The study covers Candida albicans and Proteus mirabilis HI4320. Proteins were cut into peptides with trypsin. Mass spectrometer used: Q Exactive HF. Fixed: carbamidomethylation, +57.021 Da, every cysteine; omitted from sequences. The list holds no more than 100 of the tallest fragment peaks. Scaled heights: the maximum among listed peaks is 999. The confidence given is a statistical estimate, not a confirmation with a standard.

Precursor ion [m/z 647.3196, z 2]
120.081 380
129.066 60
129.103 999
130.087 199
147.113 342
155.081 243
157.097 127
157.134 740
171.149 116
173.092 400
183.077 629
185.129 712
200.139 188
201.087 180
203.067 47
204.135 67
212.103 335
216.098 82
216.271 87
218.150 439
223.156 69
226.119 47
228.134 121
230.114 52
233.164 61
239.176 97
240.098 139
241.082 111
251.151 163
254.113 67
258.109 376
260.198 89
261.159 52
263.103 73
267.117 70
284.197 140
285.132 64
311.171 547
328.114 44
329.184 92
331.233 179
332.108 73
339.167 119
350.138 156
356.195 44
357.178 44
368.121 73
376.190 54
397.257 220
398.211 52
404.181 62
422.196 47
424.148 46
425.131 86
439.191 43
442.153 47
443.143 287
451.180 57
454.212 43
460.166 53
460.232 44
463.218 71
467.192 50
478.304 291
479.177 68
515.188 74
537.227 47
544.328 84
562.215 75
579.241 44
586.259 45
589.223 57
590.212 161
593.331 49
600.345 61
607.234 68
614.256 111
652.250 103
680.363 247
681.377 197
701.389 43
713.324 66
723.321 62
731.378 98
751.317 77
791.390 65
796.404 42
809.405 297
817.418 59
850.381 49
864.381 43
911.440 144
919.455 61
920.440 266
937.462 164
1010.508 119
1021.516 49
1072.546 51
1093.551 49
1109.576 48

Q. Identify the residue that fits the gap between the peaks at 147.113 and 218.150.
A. The gap comes to 71.037. The residue that fits is alanine (A), residue mass 71.037.

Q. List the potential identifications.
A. EAGVQESDFLAK
Probability: 0.99

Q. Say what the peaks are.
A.
120.081 → imm. F
129.103 → y1-H2O
130.087 → y1-NH3
147.113 → y1
173.092 → a2
183.077 → b2-H2O
200.139 → y2-H2O
201.087 → b2
218.150 → y2
228.134 → int. AGV
230.114 → a3
240.098 → b3-H2O
258.109 → b3
329.184 → a4
331.233 → y3
332.108 → int. ESD
339.167 → b4-H2O
350.138 → int. SDF
356.195 → int. AGVQ
357.178 → b4
376.190 → int. DFL
460.166 → int. QESD
460.232 → y8-H2O++
463.218 → int. SDFL
478.304 → y4
479.177 → int. ESDF
593.331 → y5
680.363 → y6
791.390 → y7-H2O
809.405 → y7
919.455 → y8-H2O
920.440 → y8-NH3
937.462 → y8
1093.551 → y10

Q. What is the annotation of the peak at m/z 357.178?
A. m/z 357.178 is assigned as b4, that is, the first 4 residues (EAGV), charge 1+.

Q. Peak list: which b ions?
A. b2, b3 and b4.